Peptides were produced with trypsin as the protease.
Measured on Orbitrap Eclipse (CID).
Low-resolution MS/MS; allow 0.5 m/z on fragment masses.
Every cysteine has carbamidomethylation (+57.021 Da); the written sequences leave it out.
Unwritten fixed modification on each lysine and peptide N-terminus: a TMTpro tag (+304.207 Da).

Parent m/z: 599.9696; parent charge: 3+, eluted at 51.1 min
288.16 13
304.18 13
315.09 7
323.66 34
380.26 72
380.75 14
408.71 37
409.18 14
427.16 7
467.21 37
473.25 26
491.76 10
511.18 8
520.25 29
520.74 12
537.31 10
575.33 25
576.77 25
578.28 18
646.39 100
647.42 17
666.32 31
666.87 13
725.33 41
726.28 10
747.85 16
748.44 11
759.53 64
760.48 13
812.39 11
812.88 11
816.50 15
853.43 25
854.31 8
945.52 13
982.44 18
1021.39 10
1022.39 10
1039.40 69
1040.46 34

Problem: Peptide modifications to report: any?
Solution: Negative.

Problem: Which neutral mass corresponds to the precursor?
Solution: Applying (m/z − 1.00728) × 3 yields 1796.887 Da.

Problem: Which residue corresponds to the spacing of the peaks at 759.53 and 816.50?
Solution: A gap of 56.97 fits glycine (G), residue mass 57.02.

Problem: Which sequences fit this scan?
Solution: AAQAIGEQEEYER
Conf.: 99%

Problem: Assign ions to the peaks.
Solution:
304.18 y2
323.66 b4²⁺
380.26 b5²⁺
408.71 b6²⁺
427.16 y6²⁺
467.21 y3
473.25 b7²⁺
491.76 y7²⁺
511.18 y8-H2O²⁺
520.25 y8²⁺
537.31 b8²⁺
575.33 b3
576.77 y9²⁺
578.28 y4-H2O
646.39 b4
647.42 b4 M+1
666.32 b10²⁺
725.33 y5
726.28 y5 M+1
747.85 b11²⁺
759.53 b5
760.48 b5 M+1
812.39 b12²⁺
816.50 b6
853.43 y6
854.31 y6 M+1
945.52 b7
982.44 y7
1021.39 y8-H2O
1039.40 y8
1040.46 y8 M+1

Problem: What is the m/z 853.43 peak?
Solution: At m/z 853.43 the ion is y6, which denotes the last 6 residues (QEEYER), charge 1+.

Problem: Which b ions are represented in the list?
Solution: b3, b4, b5, b6, b7, b8, b10, b11 and b12.

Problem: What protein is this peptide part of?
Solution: DUF3151 domain-containing protein (KY5_4255, A0A291QCT4), residues 108 to 120.

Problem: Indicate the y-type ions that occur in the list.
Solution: y2, y3, y5, y6, y7, y8 and y9.